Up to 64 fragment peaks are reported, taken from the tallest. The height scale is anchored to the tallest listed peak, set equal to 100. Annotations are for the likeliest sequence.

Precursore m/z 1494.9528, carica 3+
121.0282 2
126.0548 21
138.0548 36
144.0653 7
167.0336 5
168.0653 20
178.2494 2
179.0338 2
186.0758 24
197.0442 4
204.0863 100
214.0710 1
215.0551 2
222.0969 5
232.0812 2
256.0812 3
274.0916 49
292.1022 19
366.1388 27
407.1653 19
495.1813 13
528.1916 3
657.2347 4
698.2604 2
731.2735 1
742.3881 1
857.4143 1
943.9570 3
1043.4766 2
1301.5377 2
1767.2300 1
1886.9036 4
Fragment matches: -
Call: unidentified
Observed mass: 4481.837 Da

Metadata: Species: Homo sapiens. The protease used was trypsin. The mass spectrometer used was Orbitrap Fusion Lumos, with HCD as the fragmentation method.